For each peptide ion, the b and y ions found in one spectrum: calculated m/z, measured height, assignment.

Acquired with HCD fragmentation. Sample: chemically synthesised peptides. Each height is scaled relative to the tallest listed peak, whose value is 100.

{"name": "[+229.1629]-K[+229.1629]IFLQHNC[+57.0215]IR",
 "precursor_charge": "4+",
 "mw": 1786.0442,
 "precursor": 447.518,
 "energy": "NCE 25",
 "moz": [447.280, 544.865, 562.277, 480.836, 424.294, 350.171, 699.336, 409.266, 175.119, 350.760, 500.623, 613.395, 288.203, 281.642, 538.318, 294.218, 827.394],
 "relInt": [100, 67, 42, 33, 21, 16, 15, 12, 6, 5, 5, 4, 3, 2, 2, 1, 1],
 "assignment": ["b7+++", "b5++", "y4", "b4++", "b3++", "y5++", "y5", "b6+++", "y1", "b2++", "b8+++", "b6++", "y2", "y4++", "b9+++", "b1++", "y6"]}

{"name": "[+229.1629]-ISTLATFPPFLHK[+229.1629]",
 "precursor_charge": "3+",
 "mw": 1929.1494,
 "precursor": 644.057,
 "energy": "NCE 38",
 "moz": [484.300, 513.335, 816.503, 376.276, 870.540, 715.455, 435.774, 626.419, 967.593, 257.171, 531.334, 773.487, 963.571, 343.254, 313.713, 387.247, 430.286, 643.877, 557.834],
 "relInt": [100, 53, 46, 36, 36, 35, 30, 22, 19, 17, 17, 15, 14, 12, 10, 5, 4, 2, 1],
 "assignment": ["y6++", "y2", "b6", "y1", "y5", "b5", "y5++", "y3", "y6", "y2++", "b3", "y4", "b7", "b1", "y3++", "y4++", "b2", "y9++", "y7++"]}

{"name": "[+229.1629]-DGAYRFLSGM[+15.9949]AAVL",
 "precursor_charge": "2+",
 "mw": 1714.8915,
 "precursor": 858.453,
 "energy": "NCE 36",
 "moz": [743.372, 707.853, 345.197, 672.334, 231.170, 792.906, 598.817, 473.256, 636.319, 402.219, 526.790, 570.306, 132.102, 792.420, 1196.626, 1052.573, 1139.605, 1371.709, 1485.736],
 "relInt": [100, 77, 67, 50, 33, 30, 27, 20, 17, 10, 10, 10, 7, 7, 7, 3, 3, 3, 3],
 "assignment": ["b12++", "b11++", "b1", "b10++", "y2", "b13++", "b9++", "b3", "b4", "b2", "b7++", "b8++", "y1", "b5", "b9", "b7", "b8", "y13", "b12"]}

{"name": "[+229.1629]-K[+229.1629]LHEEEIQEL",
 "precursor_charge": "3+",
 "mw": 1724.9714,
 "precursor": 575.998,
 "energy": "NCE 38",
 "moz": [612.853, 548.332, 669.395, 483.810, 733.424, 419.289, 132.102, 350.760, 587.428, 797.946, 700.512],
 "relInt": [100, 24, 23, 13, 12, 10, 9, 2, 2, 2, 1],
 "assignment": ["b6++", "b5++", "b7++", "b4++", "b8++", "b3++", "y1", "b2++", "b1", "b9++", "b2"]}

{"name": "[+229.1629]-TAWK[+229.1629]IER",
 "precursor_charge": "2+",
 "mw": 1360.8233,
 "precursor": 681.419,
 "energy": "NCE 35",
 "moz": [175.119, 594.363, 1187.719, 331.218, 1031.620, 402.255, 473.300, 529.842, 960.583, 304.162, 516.314, 945.592, 417.246, 588.334, 774.503, 1058.676, 480.795],
 "relInt": [100, 41, 41, 27, 27, 23, 14, 13, 12, 8, 8, 8, 7, 7, 6, 5, 3],
 "assignment": ["y1", "b6++", "b6", "b1", "y6", "b2", "b4++", "b5++", "y5", "y2", "y6++", "b4", "y3", "b3", "y4", "b5", "y5++"]}

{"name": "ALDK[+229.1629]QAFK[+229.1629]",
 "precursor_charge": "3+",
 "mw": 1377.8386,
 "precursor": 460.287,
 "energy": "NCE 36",
 "moz": [523.344, 376.276, 594.381, 597.866, 185.128, 540.352, 657.413, 722.440, 300.155, 262.176, 329.210, 393.240, 428.758, 502.292, 785.472],
 "relInt": [100, 81, 52, 28, 24, 24, 14, 14, 7, 4, 3, 3, 2, 2, 2],
 "assignment": ["y2", "y1", "y3", "y6++", "b2", "y5++", "b4", "y4", "b3", "y2++", "b4++", "b5++", "b6++", "b7++", "b5"]}

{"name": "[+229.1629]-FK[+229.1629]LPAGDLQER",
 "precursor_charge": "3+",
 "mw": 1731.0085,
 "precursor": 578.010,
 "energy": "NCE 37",
 "moz": [594.363, 885.442, 545.304, 424.294, 367.752, 175.119, 714.934, 650.905, 779.456, 678.396, 998.527, 377.239, 508.339, 717.353, 536.850, 734.497, 304.162, 432.220, 443.225, 472.820, 1187.719],
 "relInt": [100, 57, 51, 40, 34, 33, 19, 18, 17, 13, 11, 10, 10, 9, 6, 5, 2, 2, 2, 2, 2],
 "assignment": ["b7++", "y8", "y4", "b3++", "b2++", "y1", "b9++", "b8++", "b10++", "y10++", "y9", "b1", "b5++", "y6", "b6++", "b2", "y2", "y3", "y8++", "b4++", "b7"]}

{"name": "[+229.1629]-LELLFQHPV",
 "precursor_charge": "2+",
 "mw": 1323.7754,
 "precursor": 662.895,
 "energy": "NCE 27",
 "moz": [555.829, 215.139, 973.592, 1110.651, 352.198, 698.465, 845.533, 604.355, 585.381, 343.254, 472.297, 480.257, 627.325],
 "relInt": [100, 67, 47, 23, 16, 16, 11, 7, 4, 2, 2, 2, 2],
 "assignment": ["b7++", "y2", "b6", "b7", "y3", "b4", "b5", "b8++", "b3", "b1", "b2", "y4", "y5"]}

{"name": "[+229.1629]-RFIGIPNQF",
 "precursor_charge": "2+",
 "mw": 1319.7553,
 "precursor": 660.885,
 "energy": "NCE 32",
 "moz": [816.529, 578.345, 505.241, 514.316, 1027.625, 703.445, 408.768, 457.295, 294.145, 386.271, 646.424, 352.226, 408.188, 166.086, 533.340, 1155.684, 618.325],
 "relInt": [100, 58, 44, 35, 32, 27, 21, 16, 11, 7, 7, 6, 5, 4, 4, 3, 2],
 "assignment": ["b5", "b8++", "y4", "b7++", "b7", "b4", "b5++", "b6++", "y2", "b1", "b3", "b4++", "y3", "y1", "b2", "b8", "y5"]}

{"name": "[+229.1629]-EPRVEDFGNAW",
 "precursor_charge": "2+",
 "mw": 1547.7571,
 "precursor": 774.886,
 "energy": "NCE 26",
 "moz": [672.841, 478.256, 637.322, 1190.559, 359.213, 955.505, 1273.637, 1344.675, 205.097, 276.134, 420.742, 1159.594, 551.790, 580.301, 840.478, 1102.573, 594.267, 390.177, 612.367],
 "relInt": [100, 77, 70, 57, 44, 23, 16, 16, 13, 12, 7, 7, 6, 6, 5, 5, 4, 3, 3],
 "assignment": ["b10++", "b6++", "b9++", "y10", "b1", "b6", "b9", "b10", "y1", "y2", "b5++", "b8", "b7++", "b8++", "b5", "b7", "y5", "y3", "b3"]}

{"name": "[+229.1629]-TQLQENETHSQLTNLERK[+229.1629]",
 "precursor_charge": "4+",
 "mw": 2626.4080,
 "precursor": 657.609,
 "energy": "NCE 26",
 "moz": [659.388, 519.297, 727.917, 485.614, 600.325, 643.339, 655.831, 778.441, 615.872, 700.419, 829.462],
 "relInt": [100, 50, 50, 33, 33, 33, 33, 33, 17, 17, 17],
 "assignment": ["y9++", "y11+++", "y10++", "y10+++", "y13+++", "y14+++", "b9++", "y11++", "y8++", "b4", "b5"]}

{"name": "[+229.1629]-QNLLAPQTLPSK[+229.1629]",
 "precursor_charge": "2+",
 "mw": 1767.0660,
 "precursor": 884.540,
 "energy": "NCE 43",
 "moz": [560.361, 472.272, 585.356, 698.440, 358.229, 769.477, 376.276, 673.445, 999.604, 463.308, 774.492, 902.551, 994.588, 1070.641, 1095.636],
 "relInt": [100, 92, 78, 57, 42, 31, 30, 11, 11, 10, 6, 2, 2, 2, 2],
 "assignment": ["y3", "b2", "b3", "b4", "b1", "b5", "y1", "y4", "y7", "y2", "y5", "y6", "b7", "y8", "b8"]}